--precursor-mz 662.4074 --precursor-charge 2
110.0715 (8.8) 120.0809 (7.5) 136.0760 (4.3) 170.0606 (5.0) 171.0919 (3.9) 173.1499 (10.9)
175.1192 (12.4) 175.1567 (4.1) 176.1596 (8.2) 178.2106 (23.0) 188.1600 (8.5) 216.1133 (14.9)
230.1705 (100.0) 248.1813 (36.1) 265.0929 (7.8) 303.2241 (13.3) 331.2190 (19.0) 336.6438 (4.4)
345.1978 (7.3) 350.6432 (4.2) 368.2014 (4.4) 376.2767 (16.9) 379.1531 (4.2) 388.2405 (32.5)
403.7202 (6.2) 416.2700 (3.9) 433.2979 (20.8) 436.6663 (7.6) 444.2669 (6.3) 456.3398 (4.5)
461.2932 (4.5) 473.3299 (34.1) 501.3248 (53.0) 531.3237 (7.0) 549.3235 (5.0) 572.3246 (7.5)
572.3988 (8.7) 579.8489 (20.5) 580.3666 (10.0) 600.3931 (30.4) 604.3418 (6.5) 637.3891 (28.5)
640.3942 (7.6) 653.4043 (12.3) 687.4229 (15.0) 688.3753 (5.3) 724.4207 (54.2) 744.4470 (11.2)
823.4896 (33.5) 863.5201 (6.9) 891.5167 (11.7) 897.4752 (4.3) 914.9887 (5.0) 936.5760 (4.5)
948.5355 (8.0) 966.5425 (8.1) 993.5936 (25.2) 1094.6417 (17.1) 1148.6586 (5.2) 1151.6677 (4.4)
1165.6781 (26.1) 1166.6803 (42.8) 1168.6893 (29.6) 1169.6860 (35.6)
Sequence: (tmt)-TGIVSGFGK(tmt) - 0.99
Modifications: a TMT 6/10/11-plex tag on the N-terminus and a TMT 6/10/11-plex tag on K9
Formula: C55[13C]8H104N12[15N]2O16
Error: +2.9 ppm
Bonds covered: 8 of 8
Protein: Coagulation factor X (F10, A0ABI7Y8P5)
Organism: Felis catus
Measured neutral mass: 1322.800 Da
Stretches of unproven order: none
Interpreted peaks:
120.0809  imm(F)
230.1705  intact tag
303.2241  a1+
331.2190  b1+
376.2767  y1+
388.2405  b2+
416.2700  y2-NH3+
433.2979  y2+
473.3299  a3+
501.3248  b3+
572.3988  a4+
580.3666  y3+
600.3931  b4+
637.3891  y4+
653.4043  prec-H2O++
687.4229  b5+
724.4207  y5+
744.4470  b6+
823.4896  y6+
863.5201  a7+
891.5167  b7+
936.5760  y7+
948.5355  b8+
993.5936  y8+

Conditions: The specimen is from Felis catus. The study sought serum protein biomarkers for early detection of chronic kidney disease in domestic cats. Serum from cats with chronic kidney disease and healthy control cats was profiled by shotgun proteomics in two independent cohorts. Proteins were cut into peptides with trypsin. Spectra from Orbitrap Fusion Lumos.